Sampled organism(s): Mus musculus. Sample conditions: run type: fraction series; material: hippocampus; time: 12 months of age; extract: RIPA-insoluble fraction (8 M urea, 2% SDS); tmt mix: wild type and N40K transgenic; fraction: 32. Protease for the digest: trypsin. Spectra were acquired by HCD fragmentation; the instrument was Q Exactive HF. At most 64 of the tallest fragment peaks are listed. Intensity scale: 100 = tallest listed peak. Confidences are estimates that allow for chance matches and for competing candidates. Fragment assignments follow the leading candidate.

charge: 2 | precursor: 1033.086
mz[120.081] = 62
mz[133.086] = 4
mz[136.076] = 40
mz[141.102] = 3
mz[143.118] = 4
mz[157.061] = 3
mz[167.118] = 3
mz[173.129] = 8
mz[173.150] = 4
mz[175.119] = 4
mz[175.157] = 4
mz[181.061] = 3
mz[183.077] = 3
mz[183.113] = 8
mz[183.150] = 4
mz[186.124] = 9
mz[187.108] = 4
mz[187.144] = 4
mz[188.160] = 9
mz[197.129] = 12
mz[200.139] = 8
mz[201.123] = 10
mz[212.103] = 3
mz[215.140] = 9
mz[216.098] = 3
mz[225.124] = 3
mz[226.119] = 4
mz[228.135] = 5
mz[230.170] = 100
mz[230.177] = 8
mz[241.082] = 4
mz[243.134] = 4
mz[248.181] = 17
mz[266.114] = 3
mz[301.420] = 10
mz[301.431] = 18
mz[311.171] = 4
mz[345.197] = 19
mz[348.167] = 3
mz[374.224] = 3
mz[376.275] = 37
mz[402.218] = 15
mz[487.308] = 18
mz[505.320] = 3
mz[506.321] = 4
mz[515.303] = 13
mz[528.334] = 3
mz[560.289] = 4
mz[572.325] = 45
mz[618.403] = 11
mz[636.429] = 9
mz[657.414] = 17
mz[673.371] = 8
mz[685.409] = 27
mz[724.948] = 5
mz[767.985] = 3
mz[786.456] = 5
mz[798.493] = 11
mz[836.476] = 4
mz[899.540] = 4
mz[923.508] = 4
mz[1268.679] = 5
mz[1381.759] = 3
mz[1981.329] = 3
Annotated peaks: 376.275 [y1], 505.320 [y2], 618.403 [y3], 836.476 [y5], 923.508 [y6], 345.197 [b1], 402.218 [b2], 515.303 [b3], 572.325 [b4], 685.409 [b5], 798.493 [b6], 899.540 [b7], 374.224 [a2], 487.308 [a3], 657.414 [a5], 228.135 [int(GLG)], 230.170 [tag ion]
ID: [TMT6plex]-DGLGILTTAASSMLEK[TMT6plex] [99%]
Molecular formula: C84[13C]8H159N19[15N]2O29S | Explained intensity: 48% | Cleavages seen: 12 of 15 | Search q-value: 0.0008 | Protein match: Glutamate receptor ionotropic, NMDA 2A (Grin2a, P35436) | Stretches of unproven order: T8-A10, S12-M13